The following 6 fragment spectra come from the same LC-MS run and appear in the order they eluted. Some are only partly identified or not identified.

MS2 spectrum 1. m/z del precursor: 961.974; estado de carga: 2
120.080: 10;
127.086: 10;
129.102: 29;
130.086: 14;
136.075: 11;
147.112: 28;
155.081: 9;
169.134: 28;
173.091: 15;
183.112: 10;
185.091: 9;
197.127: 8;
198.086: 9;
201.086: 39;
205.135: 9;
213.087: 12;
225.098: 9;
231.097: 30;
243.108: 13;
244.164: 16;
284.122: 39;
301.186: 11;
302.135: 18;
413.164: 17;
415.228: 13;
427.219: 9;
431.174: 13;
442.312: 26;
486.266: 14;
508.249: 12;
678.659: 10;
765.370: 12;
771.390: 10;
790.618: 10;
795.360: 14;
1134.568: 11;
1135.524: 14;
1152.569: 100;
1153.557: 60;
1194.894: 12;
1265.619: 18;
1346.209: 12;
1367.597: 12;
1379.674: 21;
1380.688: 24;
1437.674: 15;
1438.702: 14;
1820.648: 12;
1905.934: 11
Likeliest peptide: AETEINLPFITADANGPK and a sodium ion in place of a proton (+21.982 Da), position not fixed by the fragments
Reliability: 0.90
Marked peaks: 120.080 [imm. F], 127.086 [internal-GP-CO], 129.102 [y1-H2O], 130.086 [y1-NH3], 147.112 [y1], 155.081 [internal-GP], 173.091 [a2], 201.086 [b2], 213.087 [internal-ET-H2O], 231.097 [internal-ET], 243.108 [internal-ANG], 244.164 [y2], 284.122 [b3-H2O], 301.186 [y3], 302.135 [b3], 413.164 [b4-H2O], 415.228 [y4], 431.174 [b4], 486.266 [y5], 771.390 [b7], 795.360 [y8], 1134.568 [y11-H2O], 1135.524 [y11-NH3], 1152.569 [y11], 1379.674 [y13], 1380.688 [y13 isotope], 1437.674 [b13]

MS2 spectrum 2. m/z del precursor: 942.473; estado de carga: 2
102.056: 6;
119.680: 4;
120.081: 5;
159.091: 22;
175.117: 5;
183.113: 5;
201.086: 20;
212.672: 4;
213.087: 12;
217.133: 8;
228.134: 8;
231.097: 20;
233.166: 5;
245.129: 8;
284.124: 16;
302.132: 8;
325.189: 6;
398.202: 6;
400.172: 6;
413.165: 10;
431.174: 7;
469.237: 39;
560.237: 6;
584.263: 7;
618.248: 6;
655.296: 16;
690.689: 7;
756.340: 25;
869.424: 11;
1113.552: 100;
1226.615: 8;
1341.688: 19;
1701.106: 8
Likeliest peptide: AETEINLPFITADAN(-17.03)GPK
Reliability: 0.70
Marked peaks: 102.056 [imm. E], 120.081 [imm. F], 201.086 [b2], 213.087 [internal-ET-H2O], 217.133 [internal-PF-CO], 228.134 [internal-IN], 231.097 [internal-ET], 245.129 [internal-PF], 284.124 [b3-H2O], 302.132 [b3], 398.202 [y4], 413.165 [b4-H2O], 431.174 [b4], 469.237 [y5], 584.263 [y6], 655.296 [y7], 756.340 [y8], 869.424 [y9], 1113.552 [y11], 1226.615 [y12]

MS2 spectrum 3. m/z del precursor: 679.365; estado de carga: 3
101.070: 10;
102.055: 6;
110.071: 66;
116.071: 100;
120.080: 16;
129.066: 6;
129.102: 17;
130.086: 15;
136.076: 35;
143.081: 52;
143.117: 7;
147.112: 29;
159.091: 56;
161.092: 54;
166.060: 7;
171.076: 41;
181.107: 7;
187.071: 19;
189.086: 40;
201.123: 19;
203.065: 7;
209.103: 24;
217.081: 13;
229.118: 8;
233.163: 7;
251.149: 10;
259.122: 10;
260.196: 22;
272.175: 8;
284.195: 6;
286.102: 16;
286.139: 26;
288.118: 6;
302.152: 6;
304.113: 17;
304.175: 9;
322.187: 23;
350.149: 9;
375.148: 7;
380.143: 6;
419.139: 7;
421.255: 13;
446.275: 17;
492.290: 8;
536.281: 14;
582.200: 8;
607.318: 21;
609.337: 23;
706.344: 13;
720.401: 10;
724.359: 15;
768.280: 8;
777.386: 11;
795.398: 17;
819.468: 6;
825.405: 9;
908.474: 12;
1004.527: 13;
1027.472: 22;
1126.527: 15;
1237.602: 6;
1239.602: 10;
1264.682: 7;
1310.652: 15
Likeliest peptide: VEQMGIIFIDEIDKVASK selected as M+1
Reliability: 0.55
Marked peaks: 101.070 [imm. Q], 102.055 [imm. E], 120.080 [imm. F], 129.102 [y1-H2O], 130.086 [y1-NH3], 147.112 [y1], 201.123 [a2], 229.118 [b2], 1004.527 [y9], 1264.682 [y11]

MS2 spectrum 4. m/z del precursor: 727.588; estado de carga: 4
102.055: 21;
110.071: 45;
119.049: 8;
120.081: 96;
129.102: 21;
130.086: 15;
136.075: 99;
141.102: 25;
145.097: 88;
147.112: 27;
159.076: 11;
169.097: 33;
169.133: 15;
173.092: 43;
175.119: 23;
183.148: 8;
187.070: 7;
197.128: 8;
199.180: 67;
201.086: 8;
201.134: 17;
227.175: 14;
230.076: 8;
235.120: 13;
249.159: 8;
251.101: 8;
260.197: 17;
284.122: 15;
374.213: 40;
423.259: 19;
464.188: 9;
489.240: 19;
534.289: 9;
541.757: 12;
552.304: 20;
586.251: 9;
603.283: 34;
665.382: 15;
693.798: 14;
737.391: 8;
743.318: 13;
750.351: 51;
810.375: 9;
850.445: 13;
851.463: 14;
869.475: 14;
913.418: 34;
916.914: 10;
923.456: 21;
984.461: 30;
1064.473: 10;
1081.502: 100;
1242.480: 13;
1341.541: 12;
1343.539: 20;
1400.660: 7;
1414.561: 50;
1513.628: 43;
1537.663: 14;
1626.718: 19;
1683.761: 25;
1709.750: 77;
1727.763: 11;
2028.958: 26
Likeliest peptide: TAEDYLGEPVTEAVITVPAYFNDAQR plus a calcium ion in place of two protons (+37.947 Da), site not determined
Reliability: 0.90
Marked peaks: 102.055 [imm. E], 120.081 [imm. F], 136.075 [imm. Y], 141.102 [internal-PA-CO], 145.097 [a2], 159.076 [internal-GE-CO], 169.097 [internal-PA], 169.133 [internal-PV-CO], 173.092 [b2], 175.119 [y1], 187.070 [internal-GE], 197.128 [internal-PV], 201.086 [internal-AE], 230.076 [internal-ND], 284.122 [b3-H2O], 374.213 [y3], 489.240 [y4], 586.251 [y5-NH3], 603.283 [y5], 750.351 [y6], 913.418 [y7], 1064.473 [y9-NH3], 1081.502 [y9], 1343.539 [b12], 1414.561 [b13], 1513.628 [b14], 1626.718 [b15], 1709.750 [b16-H2O], 1727.763 [b16], 2028.958 [y18]

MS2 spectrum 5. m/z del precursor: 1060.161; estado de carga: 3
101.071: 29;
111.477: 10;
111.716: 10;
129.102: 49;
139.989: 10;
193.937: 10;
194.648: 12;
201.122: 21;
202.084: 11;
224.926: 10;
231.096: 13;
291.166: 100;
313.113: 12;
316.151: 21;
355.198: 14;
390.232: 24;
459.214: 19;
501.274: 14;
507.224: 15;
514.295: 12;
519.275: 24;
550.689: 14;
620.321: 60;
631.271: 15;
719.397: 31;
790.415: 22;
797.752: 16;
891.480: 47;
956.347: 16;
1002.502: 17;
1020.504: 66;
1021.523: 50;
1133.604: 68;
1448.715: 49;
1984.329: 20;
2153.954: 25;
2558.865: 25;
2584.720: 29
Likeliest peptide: DSQKN(+0.98)GGGGGGGGGGAGGNSSISDILETAVTEVSGK
Reliability: 0.80
Next best: DSQKNGGGGGGGGGGAGGN(+0.98)SSISDILETAVTEVSGK [0.05]
Marked peaks (best match): 101.071 [imm. Q], 129.102 [y1-H2O], 201.122 [internal-SI], 231.096 [internal-ET], 291.166 [y3], 313.113 [b3-H2O], 316.151 [internal-ISD], 390.232 [y4], 459.214 [b4], 501.274 [y5-H2O], 519.275 [y5], 620.321 [y6], 631.271 [b6], 719.397 [y7], 891.480 [y9], 1002.502 [y10-H2O], 1020.504 [y10], 1133.604 [y11]

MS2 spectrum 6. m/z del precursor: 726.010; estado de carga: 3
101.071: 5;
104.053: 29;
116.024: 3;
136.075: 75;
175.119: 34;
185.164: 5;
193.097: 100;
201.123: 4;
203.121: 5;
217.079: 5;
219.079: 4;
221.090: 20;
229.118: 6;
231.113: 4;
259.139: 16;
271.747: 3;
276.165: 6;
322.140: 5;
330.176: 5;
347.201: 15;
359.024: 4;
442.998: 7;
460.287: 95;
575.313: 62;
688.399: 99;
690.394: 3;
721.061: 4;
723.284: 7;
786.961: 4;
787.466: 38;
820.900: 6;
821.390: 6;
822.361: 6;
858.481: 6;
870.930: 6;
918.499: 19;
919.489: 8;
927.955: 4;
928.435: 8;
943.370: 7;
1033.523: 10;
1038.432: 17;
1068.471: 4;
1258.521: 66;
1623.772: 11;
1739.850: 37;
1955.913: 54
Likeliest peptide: GYTDVQQELSDMVLDLATR with a sodium ion in place of a proton (+21.982 Da); the site is not settled
Reliability: 0.90
Marked peaks: 101.071 [imm. Q], 104.053 [imm. M], 136.075 [imm. Y], 175.119 [y1], 193.097 [a2], 201.123 [internal-LS], 221.090 [b2], 229.118 [internal-LD], 259.139 [y2-NH3], 276.165 [y2], 322.140 [b3], 330.176 [y3-NH3], 347.201 [y3], 460.287 [y4], 575.313 [y5], 688.399 [y6], 787.466 [y7], 820.900 [y14++], 918.499 [y8], 927.955 [y16++], 943.370 [b8], 1033.523 [y9], 1038.432 [b9-H2O], 1258.521 [b11], 1623.772 [y14-NH3], 1739.850 [y15], 1955.913 [y17]

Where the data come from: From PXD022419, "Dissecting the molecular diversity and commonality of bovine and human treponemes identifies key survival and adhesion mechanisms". Recorded for this sample: material: cell pellet. Proteins were cut into peptides with trypsin. The instrument used was Q Exactive.